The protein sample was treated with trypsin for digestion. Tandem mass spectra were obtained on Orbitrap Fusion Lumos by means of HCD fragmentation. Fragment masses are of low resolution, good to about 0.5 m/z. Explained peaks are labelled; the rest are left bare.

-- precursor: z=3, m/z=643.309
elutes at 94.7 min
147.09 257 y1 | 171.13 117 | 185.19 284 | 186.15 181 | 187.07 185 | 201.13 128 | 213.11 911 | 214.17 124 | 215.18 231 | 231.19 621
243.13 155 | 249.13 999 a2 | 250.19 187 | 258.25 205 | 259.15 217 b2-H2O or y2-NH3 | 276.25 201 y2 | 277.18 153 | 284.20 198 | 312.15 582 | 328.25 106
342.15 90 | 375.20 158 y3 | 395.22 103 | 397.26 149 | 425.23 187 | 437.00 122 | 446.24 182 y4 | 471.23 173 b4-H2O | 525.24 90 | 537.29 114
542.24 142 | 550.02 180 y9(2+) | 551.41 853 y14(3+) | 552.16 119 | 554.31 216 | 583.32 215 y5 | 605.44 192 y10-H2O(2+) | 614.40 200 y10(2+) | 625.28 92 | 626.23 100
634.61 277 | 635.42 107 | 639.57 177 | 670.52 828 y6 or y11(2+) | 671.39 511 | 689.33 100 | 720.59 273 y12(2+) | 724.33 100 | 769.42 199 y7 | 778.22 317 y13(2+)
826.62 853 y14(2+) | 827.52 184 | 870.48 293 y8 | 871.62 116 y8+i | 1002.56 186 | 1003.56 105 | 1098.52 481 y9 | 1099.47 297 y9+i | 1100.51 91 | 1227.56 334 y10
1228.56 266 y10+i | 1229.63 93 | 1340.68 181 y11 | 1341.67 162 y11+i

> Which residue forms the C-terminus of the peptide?
That is lysine (K).

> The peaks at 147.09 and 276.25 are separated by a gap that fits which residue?
The spacing comes out at 129.16. That corresponds to glutamate (E), residue mass 129.04.

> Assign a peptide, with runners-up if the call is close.
1. EFPDVLEC[Nethylmaleimide]TVSHAVEK (99%)

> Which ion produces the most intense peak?
m/z 249.13 is labelled a2, which refers to the first 2 residues (EF), charge 1+, minus CO.